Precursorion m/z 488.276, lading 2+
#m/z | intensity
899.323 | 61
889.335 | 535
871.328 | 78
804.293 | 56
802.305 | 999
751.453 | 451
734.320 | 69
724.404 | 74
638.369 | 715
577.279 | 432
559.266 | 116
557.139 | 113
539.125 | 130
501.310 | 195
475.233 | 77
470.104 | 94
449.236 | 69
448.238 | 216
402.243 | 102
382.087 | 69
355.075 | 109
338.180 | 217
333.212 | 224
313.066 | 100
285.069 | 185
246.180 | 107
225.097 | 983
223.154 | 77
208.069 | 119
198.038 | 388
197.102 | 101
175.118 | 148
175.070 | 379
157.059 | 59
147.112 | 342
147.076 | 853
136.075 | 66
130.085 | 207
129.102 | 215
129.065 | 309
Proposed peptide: SHIHVLNR 99%
Modified residues: none; Monoisotopic mass: 974.5410 Da; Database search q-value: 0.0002; Protein: DnaJ homolog subfamily C member 10 (dnj-27, Q9XWE1); Position in protein: 438-445; Organism: Caenorhabditis elegans; Measured neutral mass: 974.537 Da; Stretches of unproven order: S1-H2, L6-N7
Ions assigned:
mz,ion
175.118,y_1
197.102,a_2
225.097,b_2
338.180,b_3
402.243,y_3
475.233,b_4
501.310,y_4
638.369,y_5
751.453,y_6

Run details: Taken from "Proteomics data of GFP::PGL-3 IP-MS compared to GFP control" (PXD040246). Species sampled: Caenorhabditis elegans. Conditions of this sample: material: embryos; treatment: heat stress (26 °C); extract: GFP-Trap immunoprecipitation. Digested with trypsin. For these measurements the instrument was Orbitrap Exploris 480 and fragmentation was done by HCD.